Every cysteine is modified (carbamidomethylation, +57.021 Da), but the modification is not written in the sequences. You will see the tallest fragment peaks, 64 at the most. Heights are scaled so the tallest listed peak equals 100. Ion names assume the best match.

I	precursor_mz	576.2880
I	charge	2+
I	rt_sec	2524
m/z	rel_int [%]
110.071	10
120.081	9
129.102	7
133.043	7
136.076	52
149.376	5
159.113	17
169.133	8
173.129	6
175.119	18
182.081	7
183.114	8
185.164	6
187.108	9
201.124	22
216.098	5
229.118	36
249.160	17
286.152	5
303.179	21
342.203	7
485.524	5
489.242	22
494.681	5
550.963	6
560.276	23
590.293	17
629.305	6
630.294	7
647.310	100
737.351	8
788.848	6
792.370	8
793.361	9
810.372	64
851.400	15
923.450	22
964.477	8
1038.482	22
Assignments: 647.310 is y6; 810.372 is y7; 136.076 is imm(Y); 229.118 is b2; 560.276 is y5; 923.450 is y8; 1038.482 is y9; 201.124 is a2; 489.242 is y4; 303.179 is y2; 175.119 is y1; 792.370 is y7-H2O; 342.203 is b3; 629.305 is y6-H2O; 216.098 is SAG internal; 286.152 is y2-NH3
Leading candidate: LDLYSAGEQR
Certainty: near certain, 99%
Also possible: none
Modified residues: none | Precursor error: -0.4 ppm | Share of listed intensity explained: 68% | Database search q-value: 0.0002 | Residues the ladder does not order: G7-E8

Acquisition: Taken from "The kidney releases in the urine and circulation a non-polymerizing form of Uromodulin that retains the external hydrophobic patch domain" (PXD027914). The specimen is from Homo sapiens. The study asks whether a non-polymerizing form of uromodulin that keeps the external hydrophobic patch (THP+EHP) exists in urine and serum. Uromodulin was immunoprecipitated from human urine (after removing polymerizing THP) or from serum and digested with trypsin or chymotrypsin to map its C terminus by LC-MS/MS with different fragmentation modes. Sample details: material: urine; method: Orbitrap Exploris 480, FAIMS 3 compensation voltages, 180 min gradient. Cleavage enzyme: trypsin. Fragmentation by HCD.